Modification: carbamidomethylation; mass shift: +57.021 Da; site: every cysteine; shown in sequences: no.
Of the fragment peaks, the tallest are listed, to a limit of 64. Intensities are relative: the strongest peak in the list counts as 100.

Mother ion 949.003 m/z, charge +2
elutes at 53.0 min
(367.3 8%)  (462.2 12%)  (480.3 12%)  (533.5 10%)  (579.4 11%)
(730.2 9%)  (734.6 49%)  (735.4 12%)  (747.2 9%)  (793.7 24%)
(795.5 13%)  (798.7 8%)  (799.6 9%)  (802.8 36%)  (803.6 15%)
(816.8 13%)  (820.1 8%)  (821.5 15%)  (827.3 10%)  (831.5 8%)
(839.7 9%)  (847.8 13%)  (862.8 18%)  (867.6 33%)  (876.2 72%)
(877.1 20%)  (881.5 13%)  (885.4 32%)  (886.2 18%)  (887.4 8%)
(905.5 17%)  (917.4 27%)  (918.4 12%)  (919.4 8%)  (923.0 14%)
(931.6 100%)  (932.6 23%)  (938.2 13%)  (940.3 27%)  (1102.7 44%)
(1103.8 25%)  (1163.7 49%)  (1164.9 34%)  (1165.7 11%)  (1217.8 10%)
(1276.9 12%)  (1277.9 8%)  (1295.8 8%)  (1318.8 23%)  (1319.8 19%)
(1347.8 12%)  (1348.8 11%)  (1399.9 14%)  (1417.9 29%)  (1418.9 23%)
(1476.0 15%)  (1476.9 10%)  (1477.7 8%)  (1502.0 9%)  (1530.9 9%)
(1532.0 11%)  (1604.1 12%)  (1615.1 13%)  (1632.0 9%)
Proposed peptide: GAHTIVTDRPDLAQQFK [0.99]
Modified residues: none | Elemental formula: C83H133N25O26 | Share of listed intensity explained: 55% | Bonds covered: 12 of 16 | Source protein: Uncharacterized protein (NWMN_0984, A0A0H3KFR4) | Residues: 286-302 | Taxon: Staphylococcus aureus | Measured neutral mass: 1895.991 Da | Stretches of unproven order: G1-A2, R9-D11, F16-K17
Peak identities:
- y6, 734.6
- y9 +RPD, 1102.7
- y10 +D, 1217.8
- y11 +T, 1318.8
- y12 +V, 1417.9
- y13 +I, 1530.9
- y14 +T, 1632.0
- y14++, 816.8
- y15++ +H, 885.4
- b4, 367.3
- b5 +I, 480.3
- b6 +V, 579.4
- b8 +TD, 795.5
- b11 +RPD, 1163.7
- b12 +L, 1276.9
- b13 +A, 1347.8
- b14 +Q, 1476.0
- b15++ +Q, 802.8
- y4-NH3, 533.5
- y7-H2O, 831.5
- y12-H2O, 1399.9
- b16++ or y15-H2O++, 876.2
- p-H2O++, 940.3
- y6 13C, 735.4
- y9 13C, 1103.8
- b11 13C, 1164.9
- b12 13C, 1277.9
- y11 13C, 1319.8
- b13 13C, 1348.8
- y12 13C, 1418.9
- b14 13C, 1476.9

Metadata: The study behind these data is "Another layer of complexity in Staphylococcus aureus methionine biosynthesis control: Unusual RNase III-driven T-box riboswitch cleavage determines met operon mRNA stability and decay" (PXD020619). Derived from Staphylococcus aureus subsp. aureus str. Newman. Conditions of this sample: strain: Newman; material: cells; medium: chemically defined medium without methionine; treatment: methionine addition after methionine deprivation; dose: 10 mM methionine; time: 60 min after methionine addition; method: Orbitrap Elite, label-free. The protease used was trypsin. Fragmentation mode: CID. Fragment m/z values are accurate only to about 0.5.